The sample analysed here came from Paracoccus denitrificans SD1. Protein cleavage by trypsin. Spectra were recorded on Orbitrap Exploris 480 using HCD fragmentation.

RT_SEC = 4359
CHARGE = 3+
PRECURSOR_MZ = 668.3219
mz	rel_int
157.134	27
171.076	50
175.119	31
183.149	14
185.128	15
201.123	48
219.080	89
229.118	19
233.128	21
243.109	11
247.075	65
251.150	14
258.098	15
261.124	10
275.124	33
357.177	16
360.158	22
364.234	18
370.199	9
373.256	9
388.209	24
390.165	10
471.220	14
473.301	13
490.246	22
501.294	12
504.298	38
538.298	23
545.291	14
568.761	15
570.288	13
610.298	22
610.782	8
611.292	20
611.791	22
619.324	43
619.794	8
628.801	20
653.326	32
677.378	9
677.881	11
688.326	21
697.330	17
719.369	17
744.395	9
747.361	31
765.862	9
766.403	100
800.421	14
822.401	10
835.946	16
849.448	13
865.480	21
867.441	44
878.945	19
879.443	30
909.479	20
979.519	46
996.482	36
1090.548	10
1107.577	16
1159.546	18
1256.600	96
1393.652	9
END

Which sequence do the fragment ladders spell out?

A neutral mass of 2001.944 Da follows from the precursor at m/z 668.3219 with charge 3+.

y series, reading in from the C-terminus, initial value water plus a proton (19.018):
y1 175.119: +156.101 = R
y3 373.256: +198.137 = possibly V + V
y4 504.298: +131.042 = M
y5 619.324: +115.026 = D
y7 867.441: +248.117 = a mass that would fit F + T
y8 996.482: +129.041 = E
y9 1159.546: +163.064 = Y
y10 1256.600: +97.054 = P
y11 1393.652: +137.052 = H
MH+ minus the last y ion: 609.30 = an unresolved gap

We read the b series from the N-terminus, starting from a proton (1.007):
b2 247.075: +246.068 = a mass that would fit D + M
b3 360.158: +113.083 = L/I
b5 610.298: +250.140 = a mass that would fit H + L/I
b6 747.361: +137.063 = H

That gives [gap 246.068]L[gap 250.140]HPYE[gap 248.117]DM[gap 198.137]R; these steps do not settle the rest. L stands for leucine or isoleucine, which have the same mass.

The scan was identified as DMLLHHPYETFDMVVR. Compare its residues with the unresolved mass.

246.068 = DM (calculated 246.067)
250.140 = LH (calculated 250.143)
248.117 = TF (calculated 248.116)
198.137 = VV (calculated 198.137)
Total: 2001.944 Da calculated, 2001.944 Da from the precursor.

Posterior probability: 0.99
Assignments: 175.119 (y1), 219.080 (a2), 233.128 (int PY-CO), 247.075 (b2), 251.150 (int LH), 261.124 (int PY), 275.124 (int HH), 360.158 (b3), 364.234 (int LLH), 373.256 (y3), 388.209 (int LHH), 390.165 (int PYE), 501.294 (int LLHH), 504.298 (y4), 568.761 (b9^2), 610.298 (b5), 619.324 (y5), 619.794 (y10-H2O^2), 628.801 (y10^2), 688.326 (y11-H2O^2), 697.330 (y11^2), 719.369 (a6), 747.361 (b6), 765.862 (y12^2), 822.401 (y13^2), 867.441 (y7), 878.945 (y14^2), 879.443 (y14^2 isotope), 996.482 (y8), 1159.546 (y9), 1256.600 (y10), 1393.652 (y11)
Probably co-isolated: DIQNVIDTVYR [z=2] - 229.118 (b2), 357.177 (b3), 471.220 (b4), 538.298 (y4), 570.288 (b5), 653.326 (y5), 865.480 (y7), 979.519 (y8), 1107.577 (y9)